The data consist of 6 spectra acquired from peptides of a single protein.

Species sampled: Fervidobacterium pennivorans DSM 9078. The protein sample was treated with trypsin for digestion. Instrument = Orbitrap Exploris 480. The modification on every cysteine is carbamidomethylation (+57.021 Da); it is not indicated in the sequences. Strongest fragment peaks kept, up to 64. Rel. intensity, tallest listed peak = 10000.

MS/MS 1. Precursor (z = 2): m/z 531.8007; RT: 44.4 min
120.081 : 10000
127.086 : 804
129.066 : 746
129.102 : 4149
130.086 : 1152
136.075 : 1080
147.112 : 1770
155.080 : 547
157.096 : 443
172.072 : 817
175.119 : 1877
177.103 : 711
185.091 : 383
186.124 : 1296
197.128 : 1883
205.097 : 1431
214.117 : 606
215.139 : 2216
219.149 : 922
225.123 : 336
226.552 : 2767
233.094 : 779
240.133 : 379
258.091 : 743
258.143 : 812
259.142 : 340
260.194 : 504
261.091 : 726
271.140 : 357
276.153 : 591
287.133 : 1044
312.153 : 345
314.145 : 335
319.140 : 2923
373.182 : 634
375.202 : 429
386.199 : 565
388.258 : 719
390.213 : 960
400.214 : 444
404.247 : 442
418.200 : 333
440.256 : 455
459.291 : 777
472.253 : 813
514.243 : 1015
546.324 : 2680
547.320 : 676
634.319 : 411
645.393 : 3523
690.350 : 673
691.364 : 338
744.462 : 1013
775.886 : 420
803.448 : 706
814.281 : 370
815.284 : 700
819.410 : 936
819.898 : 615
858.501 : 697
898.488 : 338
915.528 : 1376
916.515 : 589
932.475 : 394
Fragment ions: y1 +K 147.112 | y2 +I 260.194 | y4 +GA 388.258 | y5 +A 459.291 | y6 +S 546.324 | y7 +V 645.393 | y8 +V 744.462 | y9 +N 858.501 | y10 +G 915.528 | b2 +FG 205.097 | b3 +N 319.140 | y1-H2O 129.102 | y1-NH3 130.086 | a2 177.103 | int. AG 129.066 | int. GN 172.072 | int. NV-CO 186.124 | int. NV 214.117 | int. VSA-H2O 240.133 | int. VSA 258.143 | int. GNV 271.140 | int. SAGA 287.133 | immonium F 120.081
Putative peptide: FGNVVSAGAIK [almost certain]

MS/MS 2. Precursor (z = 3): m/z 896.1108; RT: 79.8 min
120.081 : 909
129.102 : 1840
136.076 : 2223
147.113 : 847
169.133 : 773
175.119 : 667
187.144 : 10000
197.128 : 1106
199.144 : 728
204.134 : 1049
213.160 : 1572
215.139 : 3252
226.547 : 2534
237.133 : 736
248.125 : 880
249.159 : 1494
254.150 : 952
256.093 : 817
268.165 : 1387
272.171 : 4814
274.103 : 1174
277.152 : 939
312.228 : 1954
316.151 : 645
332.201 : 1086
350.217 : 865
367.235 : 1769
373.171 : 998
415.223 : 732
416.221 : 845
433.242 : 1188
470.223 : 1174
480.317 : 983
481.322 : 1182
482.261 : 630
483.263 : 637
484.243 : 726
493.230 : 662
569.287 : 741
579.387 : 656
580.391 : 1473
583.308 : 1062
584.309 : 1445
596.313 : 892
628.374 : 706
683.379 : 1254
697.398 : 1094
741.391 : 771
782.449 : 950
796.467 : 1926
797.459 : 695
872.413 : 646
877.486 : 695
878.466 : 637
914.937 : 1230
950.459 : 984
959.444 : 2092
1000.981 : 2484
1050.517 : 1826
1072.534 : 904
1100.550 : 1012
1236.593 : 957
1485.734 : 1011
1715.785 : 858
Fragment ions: y1 +K 147.113 | y2 +G 204.134 | y4 +TQ 433.242 | y7 +FEY 872.413 | y8 +S 959.444 | y9 +I 1072.534 | y14 1485.734 | y16 +DD 1715.785 | y17++ +I 914.937 | y18++ +A 950.459 | y19++ +T 1000.981 | y20++ +V 1050.517 | y24++ 1236.593 | b2 +TL 215.139 | y1-H2O 129.102 | b2-H2O 197.128 | b3-H2O 254.150 | b5-H2O 470.223 | b6-H2O 569.287 | a2 187.144 | int. VV 199.144 | int. GSE-H2O 256.093 | int. GSE 274.103 | int. SEV 316.151 | int. GSEV 373.171 | immonium F 120.081 | immonium Y 136.076
Putative peptide: TLGSEVVTAIDDGGNGKISFEYTQGK [almost certain]

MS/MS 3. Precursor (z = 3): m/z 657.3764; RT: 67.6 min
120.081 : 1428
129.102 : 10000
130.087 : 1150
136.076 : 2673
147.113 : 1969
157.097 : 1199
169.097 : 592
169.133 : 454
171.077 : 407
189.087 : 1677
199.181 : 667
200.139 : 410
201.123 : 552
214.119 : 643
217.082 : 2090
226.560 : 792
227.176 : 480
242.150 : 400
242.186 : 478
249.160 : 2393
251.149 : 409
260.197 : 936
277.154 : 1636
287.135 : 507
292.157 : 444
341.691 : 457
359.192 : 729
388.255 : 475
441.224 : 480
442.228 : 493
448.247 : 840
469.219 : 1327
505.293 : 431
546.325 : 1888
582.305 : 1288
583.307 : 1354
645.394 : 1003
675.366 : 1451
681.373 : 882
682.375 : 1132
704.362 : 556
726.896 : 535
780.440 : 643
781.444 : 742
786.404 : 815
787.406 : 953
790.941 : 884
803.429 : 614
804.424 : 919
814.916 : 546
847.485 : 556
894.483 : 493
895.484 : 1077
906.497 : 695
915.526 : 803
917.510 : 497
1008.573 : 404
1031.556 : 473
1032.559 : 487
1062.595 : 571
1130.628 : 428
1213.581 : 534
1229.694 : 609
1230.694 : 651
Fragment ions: y1 +K 147.113 | y2 +I 260.197 | y4 +GA 388.255 | y6 +SA 546.325 | y7 +V 645.394 | y10 +GNV 915.526 | y11 +F 1062.595 | y14++ +FDK 726.896 | y15++ +K 790.941 | y16++ +I 847.485 | b2 +IY 277.154 | y1-H2O 129.102 | y1-NH3 130.087 | y2-H2O 242.186 | a2 249.160 | int. GAI 242.150 | int. SAGA 287.135 | immonium F 120.081 | immonium Y 136.076
Putative peptide: IYIKFDKFGNVVSAGAIK [almost certain]

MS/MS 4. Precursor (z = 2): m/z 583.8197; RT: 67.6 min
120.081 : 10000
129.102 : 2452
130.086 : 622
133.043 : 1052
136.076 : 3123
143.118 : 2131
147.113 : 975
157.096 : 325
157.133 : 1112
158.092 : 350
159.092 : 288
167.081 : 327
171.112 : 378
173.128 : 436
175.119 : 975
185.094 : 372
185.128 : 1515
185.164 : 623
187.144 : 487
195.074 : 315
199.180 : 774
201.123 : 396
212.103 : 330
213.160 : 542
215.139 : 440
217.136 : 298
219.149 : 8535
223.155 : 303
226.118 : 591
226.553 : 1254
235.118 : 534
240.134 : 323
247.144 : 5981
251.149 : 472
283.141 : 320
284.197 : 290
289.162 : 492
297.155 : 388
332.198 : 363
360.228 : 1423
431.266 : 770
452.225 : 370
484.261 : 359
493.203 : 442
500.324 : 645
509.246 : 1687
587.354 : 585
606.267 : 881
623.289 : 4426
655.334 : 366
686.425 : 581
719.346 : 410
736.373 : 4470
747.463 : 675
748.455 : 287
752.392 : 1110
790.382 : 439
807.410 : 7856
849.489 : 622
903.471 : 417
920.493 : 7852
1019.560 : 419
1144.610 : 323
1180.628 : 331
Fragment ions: y1 +R 175.119 | y3 +GG 289.162 | y4 +Y 452.225 | y5 +G 509.246 | y6 +N 623.289 | y7 +I 736.373 | y8 +A 807.410 | y9 +I 920.493 | y10 +V 1019.560 | b2 +FV 247.144 | b3 +I 360.228 | b4 +A 431.266 | y1-NH3 158.092 | y6-NH3 606.267 | y7-NH3 719.346 | y8-NH3 790.382 | y9-NH3 903.471 | a2 219.149 | int. IA-CO 157.133 | int. IA 185.128 | int. VI-CO 185.164 | int. VI 213.160 | int. VIA 284.197 | immonium F 120.081 | immonium Y 136.076
Putative peptide: FVIAINGYGGR [almost certain]

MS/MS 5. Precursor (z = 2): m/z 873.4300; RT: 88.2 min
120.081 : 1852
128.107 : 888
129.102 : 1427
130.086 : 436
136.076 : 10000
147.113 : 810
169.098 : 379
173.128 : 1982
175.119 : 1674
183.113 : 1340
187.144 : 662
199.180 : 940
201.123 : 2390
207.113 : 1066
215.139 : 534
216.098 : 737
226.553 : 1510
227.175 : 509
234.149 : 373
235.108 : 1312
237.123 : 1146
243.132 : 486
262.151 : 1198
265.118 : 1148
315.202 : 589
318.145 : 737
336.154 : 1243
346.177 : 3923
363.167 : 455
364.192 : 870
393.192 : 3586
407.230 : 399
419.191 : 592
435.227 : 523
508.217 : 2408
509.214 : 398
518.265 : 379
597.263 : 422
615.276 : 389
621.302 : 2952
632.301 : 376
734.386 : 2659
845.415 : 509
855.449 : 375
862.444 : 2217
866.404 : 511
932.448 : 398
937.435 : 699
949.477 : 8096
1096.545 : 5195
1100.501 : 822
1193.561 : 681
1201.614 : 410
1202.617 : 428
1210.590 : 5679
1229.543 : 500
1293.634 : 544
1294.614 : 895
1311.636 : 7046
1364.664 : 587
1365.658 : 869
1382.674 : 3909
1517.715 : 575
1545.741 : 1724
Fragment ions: y1 +R 175.119 | y2 +S 262.151 | y3 +M 393.192 | y4 +D 508.217 | y5 +L 621.302 | y6 +I 734.386 | y7 +Q 862.444 | y8 +S 949.477 | y9 +F 1096.545 | y10 +N 1210.590 | y11 +T 1311.636 | y12 +A 1382.674 | y13 +Y 1545.741 | b2 +VT 201.123 | b4 +YA 435.227 | y7-NH3 845.415 | y8-NH3 932.448 | y10-NH3 1193.561 | y11-H2O 1293.634 | y11-NH3 1294.614 | y12-H2O 1364.664 | y12-NH3 1365.658 | b2-H2O 183.113 | b3-H2O 346.177 | b5-H2O 518.265 | b6-H2O 632.301 | b8-H2O 866.404 | a2 173.128 | a4 407.230 | int. IL-CO 199.180 | int. YA-CO 207.113 | int. TN 216.098 | int. IL 227.175 | int. YA 235.108 | int. TY-CO 237.123 | int. TY 265.118 | int. TYA-H2O 318.145 | int. TYA 336.154 | int. TNF 363.167 | immonium F 120.081 | immonium Y 136.076
Putative peptide: VTYATNFSQILDMSR [almost certain]

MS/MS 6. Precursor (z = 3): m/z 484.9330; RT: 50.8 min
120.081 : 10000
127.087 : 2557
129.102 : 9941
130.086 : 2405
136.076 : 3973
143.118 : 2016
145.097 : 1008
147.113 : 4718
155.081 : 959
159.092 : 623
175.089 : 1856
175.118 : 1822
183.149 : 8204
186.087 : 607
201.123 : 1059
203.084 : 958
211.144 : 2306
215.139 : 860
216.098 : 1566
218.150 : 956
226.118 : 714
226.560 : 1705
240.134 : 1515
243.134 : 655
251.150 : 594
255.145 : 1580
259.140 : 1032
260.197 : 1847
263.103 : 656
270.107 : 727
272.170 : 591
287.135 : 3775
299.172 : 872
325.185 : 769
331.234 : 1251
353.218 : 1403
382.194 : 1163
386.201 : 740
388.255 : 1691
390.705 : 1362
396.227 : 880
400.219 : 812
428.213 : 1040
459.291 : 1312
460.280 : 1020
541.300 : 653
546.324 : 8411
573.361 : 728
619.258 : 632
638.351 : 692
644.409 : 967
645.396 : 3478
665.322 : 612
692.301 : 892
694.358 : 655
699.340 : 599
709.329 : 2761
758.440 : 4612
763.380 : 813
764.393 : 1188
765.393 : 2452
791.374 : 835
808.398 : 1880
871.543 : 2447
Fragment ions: y1 +K 147.113 | y2 +I 260.197 | y3 +A 331.234 | y4 +G 388.255 | y5 +A 459.291 | y6 +S 546.324 | y7 +V 645.396 | b2 +FD 263.103 | b6 709.329 | b7 +V 808.398 | y1-H2O 129.102 | y1-NH3 130.086 | b6-NH3 692.301 | b7-NH3 791.374 | int. SAG 216.098 | int. SAGA 287.135 | int. NVVS 400.219 | immonium F 120.081
Putative peptide: FDKFGNVVSAGAIK [almost certain]
Further peaks fit a co-eluting peptide: PLNAIELAK, 2+, precursor 484.79. Ions: b2 211.144 | y2 218.150 | b3 325.185 | y5 573.361 | b6 638.351 | y7 758.440

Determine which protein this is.
Flagellar hook protein FlgE (Ferpe_0033, H9U9K2).

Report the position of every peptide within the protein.
VTYATNFSQILDMSR (38-52), FVIAINGYGGR (190-200), IYIKFDKFGNVVSAGAIK (241-258), FDKFGNVVSAGAIK (245-258), FGNVVSAGAIK (248-258), TLGSEVVTAIDDGGNGKISFEYTQGK (408-433).

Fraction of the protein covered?
covered=70; length=770 residues; coverage=9%